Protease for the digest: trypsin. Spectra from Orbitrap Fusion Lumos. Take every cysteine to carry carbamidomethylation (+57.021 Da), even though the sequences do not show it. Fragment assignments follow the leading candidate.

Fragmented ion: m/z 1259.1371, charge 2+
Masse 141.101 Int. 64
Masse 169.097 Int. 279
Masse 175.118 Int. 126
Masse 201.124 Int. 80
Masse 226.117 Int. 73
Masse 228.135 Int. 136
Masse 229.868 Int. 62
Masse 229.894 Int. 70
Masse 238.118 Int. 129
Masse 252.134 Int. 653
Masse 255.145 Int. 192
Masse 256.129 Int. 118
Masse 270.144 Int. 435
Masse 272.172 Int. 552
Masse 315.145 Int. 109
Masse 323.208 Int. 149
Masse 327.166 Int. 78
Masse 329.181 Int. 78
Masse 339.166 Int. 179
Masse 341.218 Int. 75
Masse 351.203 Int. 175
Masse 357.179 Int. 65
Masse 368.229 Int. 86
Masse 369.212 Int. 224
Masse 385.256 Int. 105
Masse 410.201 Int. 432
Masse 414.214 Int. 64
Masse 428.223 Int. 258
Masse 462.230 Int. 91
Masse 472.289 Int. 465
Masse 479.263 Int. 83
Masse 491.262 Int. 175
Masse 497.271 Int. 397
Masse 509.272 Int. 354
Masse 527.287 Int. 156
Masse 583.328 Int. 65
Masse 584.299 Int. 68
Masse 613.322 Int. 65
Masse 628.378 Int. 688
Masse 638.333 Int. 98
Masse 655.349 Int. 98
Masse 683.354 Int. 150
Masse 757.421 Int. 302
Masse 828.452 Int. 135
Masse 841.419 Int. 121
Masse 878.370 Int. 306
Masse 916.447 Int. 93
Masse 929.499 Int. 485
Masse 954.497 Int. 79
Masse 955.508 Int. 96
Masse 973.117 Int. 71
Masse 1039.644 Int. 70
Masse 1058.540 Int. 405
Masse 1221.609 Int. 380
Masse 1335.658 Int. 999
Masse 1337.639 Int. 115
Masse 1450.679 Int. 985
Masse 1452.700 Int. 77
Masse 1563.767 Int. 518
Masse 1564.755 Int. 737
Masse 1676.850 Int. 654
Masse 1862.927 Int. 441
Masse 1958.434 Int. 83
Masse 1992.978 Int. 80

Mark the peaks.
141.101 (internal PA-CO) | 169.097 (internal PA) | 175.118 (y(1)) | 201.124 (internal TV) | 228.135 (a(3)) | 238.118 (b(3)-H2O) | 252.134 (internal PAT-H2O) | 255.145 (y(2)-NH3) | 256.129 (b(3)) | 270.144 (internal PAT) | 272.172 (y(2)) | 315.145 (internal QW) | 327.166 (b(4)) | 329.181 (internal TVQ) | 357.179 (internal SPAT) | 368.229 (y(3)-NH3) | 369.212 (internal PATV) | 385.256 (y(3)) | 410.201 (b(5)-H2O) | 414.214 (internal VQW) | 472.289 (y(4)) | 497.271 (internal PATVQ) | 509.272 (b(6)-H2O) | 527.287 (b(6)) | 628.378 (y(6)) | 683.354 (internal PATVQW) | 757.421 (y(7)) | 828.452 (y(8)) | 841.419 (b(8)) | 929.499 (y(9)) | 954.497 (b(9)) | 955.508 (b(9) M+1) | 1058.540 (y(10)) | 1221.609 (y(11)) | 1335.658 (y(12)) | 1450.679 (y(13)) | 1563.767 (y(14)) | 1676.850 (y(15)) | 1862.927 (y(16))

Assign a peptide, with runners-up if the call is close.
ASPATVQWLLDNYETAEGVSLPR (0.99)

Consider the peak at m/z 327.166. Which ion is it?
The ion observed at m/z 327.166 is b(4). It represents the first 4 residues (ASPA), charge 1+.

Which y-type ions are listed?
y1, y2, y3, y4, y6, y7, y8, y9, y10, y11, y12, y13, y14, y15 and y16.